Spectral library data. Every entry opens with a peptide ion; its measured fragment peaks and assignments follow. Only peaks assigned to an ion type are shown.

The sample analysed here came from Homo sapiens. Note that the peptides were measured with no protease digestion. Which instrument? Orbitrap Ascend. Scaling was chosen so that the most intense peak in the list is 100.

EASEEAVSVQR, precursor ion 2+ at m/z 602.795
173.092/18 = a2
175.119/10 = y1
183.077/8 = b2-H2O
201.087/8 = b2
270.108/13 = b3-H2O
303.178/16 = y2
346.125/9 = int. SEE
399.152/17 = b4-H2O
402.247/10 = y3
417.162/11 = b4
489.279/100 = y4
528.192/14 = b5-H2O
588.347/69 = y5
599.231/14 = b6-H2O
659.384/78 = y6
788.427/72 = y7
917.469/27 = y8
1004.504/67 = y9
Conf.: 0.99

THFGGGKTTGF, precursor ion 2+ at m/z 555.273
110.071/7 = Imm-H
120.081/7 = Imm-F
166.086/2 = y1
186.123/3 = int. GK
211.119/6 = a2
221.103/3 = b2-H2O
223.108/4 = y2
239.114/82 = b2
285.135/3 = int. HF
300.167/3 = int. GGGK
386.183/28 = b3
649.332/7 = y7-H2O
667.338/6 = y7
685.344/3 = b7
706.350/5 = y8-H2O
724.364/39 = y8
853.417/7 = y9-H2O
871.431/100 = y9
1008.490/39 = y10
Conf.: 0.99

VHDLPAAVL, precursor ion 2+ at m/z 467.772
110.071/4 = Imm-H
132.102/9 = y1
231.171/8 = y2
237.135/6 = b2
240.134/5 = int. PAA
281.653/3 = b5++
352.162/11 = b3
366.176/3 = int. HDL
465.246/20 = b4
562.298/4 = b5
633.337/22 = b6
676.380/17 = a7
686.362/6 = b7-H2O
704.373/100 = b7
803.443/20 = b8
Conf.: 0.99

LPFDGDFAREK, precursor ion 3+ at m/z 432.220
120.081/41 = Imm-F
129.102/4 = y1-H2O
130.086/2 = y1-NH3
183.150/4 = a2
211.145/3 = b2
217.134/19 = int. PF-CO
245.130/4 = int. PF
325.685/13 = y5++
411.710/8 = y7++
469.222/9 = y8++
503.295/7 = y4
532.207/6 = int. PFDGD
650.364/12 = y5
765.396/3 = y6
822.411/21 = y7
937.440/29 = y8
1084.509/60 = y9
1163.550/6 = y10-H2O
1181.560/100 = y10
Conf.: 0.99